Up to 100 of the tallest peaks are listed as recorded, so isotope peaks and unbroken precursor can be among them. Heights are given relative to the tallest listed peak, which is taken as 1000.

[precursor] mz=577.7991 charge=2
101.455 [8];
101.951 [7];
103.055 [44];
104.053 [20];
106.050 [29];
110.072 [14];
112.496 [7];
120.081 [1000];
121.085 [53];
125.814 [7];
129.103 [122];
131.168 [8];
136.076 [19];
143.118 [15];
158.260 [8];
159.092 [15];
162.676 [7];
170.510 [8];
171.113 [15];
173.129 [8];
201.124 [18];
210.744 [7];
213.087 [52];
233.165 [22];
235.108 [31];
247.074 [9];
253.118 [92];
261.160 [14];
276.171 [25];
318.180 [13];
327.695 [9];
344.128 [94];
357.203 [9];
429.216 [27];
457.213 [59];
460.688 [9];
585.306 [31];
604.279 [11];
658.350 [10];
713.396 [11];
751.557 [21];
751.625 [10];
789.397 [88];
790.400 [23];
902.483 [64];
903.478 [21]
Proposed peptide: LGFKPDMLFS (near certain, 99%)
Mods: none | Formula: C55H83N11O14S | Calculated mass: 1153.5842 Da | Error: -0.5 ppm | Precursor neutral mass: 1153.584 Da | Cleavage: one end was not made by the enzyme
Interpreted peaks: imm F = 120.081 | internal PDM = 344.128 | y2 = 253.118 | b7 = 789.397 | b8 = 902.483 | internal PDML = 457.213 | imm F isotope = 121.085 | internal PD = 213.087 | y2-18 = 235.108 | y1 = 106.050 | internal FK = 276.171 | b7 isotope = 790.400 | internal LF-28 = 233.165 | b8 isotope = 903.478 | imm M = 104.053 | b2 = 171.113 | a2 = 143.118 | internal LF = 261.160 | b3 = 318.180 | internal PDMLF = 604.279 | b6 = 658.350 | internal DM = 247.074

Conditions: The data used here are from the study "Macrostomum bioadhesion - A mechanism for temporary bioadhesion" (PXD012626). Source organism: Macrostomum lignano. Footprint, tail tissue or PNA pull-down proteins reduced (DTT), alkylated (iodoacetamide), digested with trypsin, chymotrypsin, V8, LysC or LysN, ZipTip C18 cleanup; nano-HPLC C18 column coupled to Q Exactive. Sample conditions: strain: DV1. enzyme=trypsin. Spectra were acquired by HCD fragmentation; the instrument was Q Exactive.